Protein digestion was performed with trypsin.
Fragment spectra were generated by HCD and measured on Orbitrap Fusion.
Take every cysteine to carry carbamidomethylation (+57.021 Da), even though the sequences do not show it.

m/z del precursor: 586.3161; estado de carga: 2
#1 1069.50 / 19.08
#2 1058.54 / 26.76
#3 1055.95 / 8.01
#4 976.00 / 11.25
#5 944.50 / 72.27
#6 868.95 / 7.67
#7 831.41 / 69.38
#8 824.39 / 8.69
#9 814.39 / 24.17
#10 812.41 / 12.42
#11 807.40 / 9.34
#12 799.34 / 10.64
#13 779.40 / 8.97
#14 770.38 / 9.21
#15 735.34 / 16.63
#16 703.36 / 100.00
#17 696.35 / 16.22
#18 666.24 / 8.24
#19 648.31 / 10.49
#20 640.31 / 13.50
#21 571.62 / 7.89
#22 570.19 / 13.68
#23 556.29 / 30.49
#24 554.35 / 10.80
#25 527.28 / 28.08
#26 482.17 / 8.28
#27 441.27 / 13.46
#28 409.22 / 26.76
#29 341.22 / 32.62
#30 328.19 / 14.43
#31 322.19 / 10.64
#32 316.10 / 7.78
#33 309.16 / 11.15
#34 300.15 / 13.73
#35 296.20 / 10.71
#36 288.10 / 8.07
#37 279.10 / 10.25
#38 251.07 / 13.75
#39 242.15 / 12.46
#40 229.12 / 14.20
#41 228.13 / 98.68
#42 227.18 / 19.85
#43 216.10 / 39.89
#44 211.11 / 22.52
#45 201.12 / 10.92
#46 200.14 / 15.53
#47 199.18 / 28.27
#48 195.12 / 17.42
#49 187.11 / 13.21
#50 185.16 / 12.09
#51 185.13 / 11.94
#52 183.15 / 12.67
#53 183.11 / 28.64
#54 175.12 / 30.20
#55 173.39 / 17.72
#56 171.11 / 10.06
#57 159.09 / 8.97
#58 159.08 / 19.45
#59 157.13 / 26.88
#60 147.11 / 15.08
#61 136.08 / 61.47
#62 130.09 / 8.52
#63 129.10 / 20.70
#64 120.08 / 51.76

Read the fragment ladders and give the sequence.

The precursor's neutral mass is 1170.618 Da, given m/z 586.3161 and charge 2+.

y ladder, read from the C-terminal end, beginning with water plus a proton (19.018):
y1 175.12: +156.10 = R
y2 322.19: +147.07 = F
y3 409.22: +87.03 = S
y4 556.29: +147.07 = F
y5 703.36: +147.07 = F
y6 831.41: +128.05 = Q
y7 944.50: +113.09 = L/I
y8 1058.54: +114.04 = N
Last y ion to MH+: 113.08 = L/I

b ions in order from the N-terminus, measured from a proton (1.007):
b2 228.13: +227.12 = a gap that fits A + R, or L/I + N, or Q + V (order open)
b3 341.22: +113.09 = L/I

With a calculated mass of 1170.619 Da, LNLQFFSFR is the matched peptide. The ladders do not distinguish L from I.

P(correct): 99%
Peaks accounted for: y5 at 703.36, b2 at 228.13, y7 at 944.50, y6 at 831.41, imm F at 120.08, b3 at 341.22, y4 at 556.29, y1 at 175.12, y3 at 409.22, y8 at 1058.54, y6-17 at 814.39, b2-17 at 211.11, a2 at 200.14, internal LQ at 242.15, y2 at 322.19